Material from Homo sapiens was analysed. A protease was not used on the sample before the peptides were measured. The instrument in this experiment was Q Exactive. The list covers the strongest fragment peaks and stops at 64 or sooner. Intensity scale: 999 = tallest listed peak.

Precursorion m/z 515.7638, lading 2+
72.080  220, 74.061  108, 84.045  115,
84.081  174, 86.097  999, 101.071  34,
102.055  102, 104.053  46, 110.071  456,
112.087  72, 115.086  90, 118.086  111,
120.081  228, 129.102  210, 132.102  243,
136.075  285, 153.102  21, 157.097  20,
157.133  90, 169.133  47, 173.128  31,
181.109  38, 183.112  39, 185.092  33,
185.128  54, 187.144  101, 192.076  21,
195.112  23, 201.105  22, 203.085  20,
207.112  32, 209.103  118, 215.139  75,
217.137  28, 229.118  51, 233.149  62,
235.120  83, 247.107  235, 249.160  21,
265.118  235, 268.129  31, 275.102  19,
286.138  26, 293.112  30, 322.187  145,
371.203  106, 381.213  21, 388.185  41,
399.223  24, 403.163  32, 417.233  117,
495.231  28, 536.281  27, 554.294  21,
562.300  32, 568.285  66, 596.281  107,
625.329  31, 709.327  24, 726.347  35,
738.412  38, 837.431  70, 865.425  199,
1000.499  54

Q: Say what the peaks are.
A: 74.061: immonium T | 84.045: immonium E-H2O | 86.097: immonium L/I | 102.055: a1 | 110.071: immonium H | 132.102: y1 | 136.075: immonium Y | 157.097: int. PS-CO | 157.133: int. LA-CO | 181.109: int. AH-CO | 185.092: int. PS | 185.128: int. LA | 209.103: int. AH | 215.139: y2-H2O | 233.149: y2 | 235.120: int. HP | 265.118: a2 | 268.129: int. PST-H2O | 275.102: b2-H2O | 286.138: int. PST | 293.112: b2 | 322.187: int. LAH | 388.185: b3-H2O | 399.223: y4-H2O | 417.233: y4 | 536.281: y5-H2O | 554.294: y5 | 596.281: b5-H2O | 625.329: y6 | 738.412: y7

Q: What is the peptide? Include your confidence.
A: EYLAHPSTL
Probability: 0.99

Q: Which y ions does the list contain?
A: y1, y2, y4, y5, y6 and y7.

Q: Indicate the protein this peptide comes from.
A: Peptidyl-tRNA hydrolase 2, mitochondrial (PTRH2, Q9Y3E5), residues 9 to 17.